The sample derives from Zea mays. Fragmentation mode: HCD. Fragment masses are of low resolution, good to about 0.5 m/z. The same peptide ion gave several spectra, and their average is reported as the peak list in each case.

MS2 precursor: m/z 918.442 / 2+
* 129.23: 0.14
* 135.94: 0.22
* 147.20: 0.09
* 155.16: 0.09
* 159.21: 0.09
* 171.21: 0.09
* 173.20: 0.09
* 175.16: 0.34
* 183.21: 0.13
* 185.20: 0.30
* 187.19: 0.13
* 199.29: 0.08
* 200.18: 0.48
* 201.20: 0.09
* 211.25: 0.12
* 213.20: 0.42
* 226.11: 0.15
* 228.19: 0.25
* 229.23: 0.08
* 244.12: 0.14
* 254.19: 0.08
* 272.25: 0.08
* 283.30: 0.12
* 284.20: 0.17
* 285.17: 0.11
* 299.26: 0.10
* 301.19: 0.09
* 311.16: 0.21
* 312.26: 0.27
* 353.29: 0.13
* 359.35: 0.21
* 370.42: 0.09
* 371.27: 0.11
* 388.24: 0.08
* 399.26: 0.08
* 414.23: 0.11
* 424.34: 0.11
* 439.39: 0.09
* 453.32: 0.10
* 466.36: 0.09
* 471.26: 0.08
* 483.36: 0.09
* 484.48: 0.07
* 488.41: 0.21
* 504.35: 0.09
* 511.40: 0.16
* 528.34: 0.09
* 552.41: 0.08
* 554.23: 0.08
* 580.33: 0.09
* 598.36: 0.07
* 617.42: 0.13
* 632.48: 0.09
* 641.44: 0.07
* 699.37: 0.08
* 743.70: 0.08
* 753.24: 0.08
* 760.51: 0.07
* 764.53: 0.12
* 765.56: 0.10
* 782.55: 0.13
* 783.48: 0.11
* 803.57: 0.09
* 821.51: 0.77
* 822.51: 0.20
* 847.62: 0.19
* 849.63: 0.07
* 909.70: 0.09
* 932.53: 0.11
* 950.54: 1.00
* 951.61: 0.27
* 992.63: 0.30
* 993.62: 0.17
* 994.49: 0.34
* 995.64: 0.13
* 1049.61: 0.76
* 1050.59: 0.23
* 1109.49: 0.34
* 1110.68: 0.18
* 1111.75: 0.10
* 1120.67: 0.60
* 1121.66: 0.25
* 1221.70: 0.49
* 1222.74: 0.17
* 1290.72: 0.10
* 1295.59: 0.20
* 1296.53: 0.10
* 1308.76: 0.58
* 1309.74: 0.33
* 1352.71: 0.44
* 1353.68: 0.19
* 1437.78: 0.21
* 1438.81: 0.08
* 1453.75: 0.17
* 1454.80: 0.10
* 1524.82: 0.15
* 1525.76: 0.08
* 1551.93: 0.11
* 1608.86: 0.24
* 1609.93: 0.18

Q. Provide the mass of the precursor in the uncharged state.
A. M = (m/z − 1.00728) × 2 = 1834.869 Da.

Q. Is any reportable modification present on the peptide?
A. None to report.

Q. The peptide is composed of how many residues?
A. The peptide is 17 residues long.

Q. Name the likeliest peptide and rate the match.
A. NLGNESTAVEGFEEAIR 0.99

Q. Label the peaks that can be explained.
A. 175.16: y1; 200.18: a2; 211.25: b2-NH3; 228.19: b2; 359.35: y3; 371.27: a4; 399.26: b4; 488.41: y4; 511.40: b5-NH3; 528.34: b5; 598.36: b6-NH3; 617.42: y5; 699.37: b7-NH3; 764.53: y6; 821.51: y7; 822.51: y7 iso1; 909.70: parent-H2O^2; 932.53: y8-H2O; 950.54: y8; 951.61: y8 iso1; 1049.61: y9; 1050.59: y9 iso1; 1120.67: y10; 1121.66: y10 iso1; 1221.70: y11; 1222.74: y11 iso1; 1290.72: y12-H2O; 1308.76: y12; 1309.74: y12 iso1; 1437.78: y13; 1438.81: y13 iso1; 1551.93: y14; 1608.86: y15; 1609.93: y15 iso1

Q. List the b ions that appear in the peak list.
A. b2, b4 and b5.

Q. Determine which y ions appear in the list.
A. y1, y3, y4, y5, y6, y7, y8, y9, y10, y11, y12, y13, y14 and y15.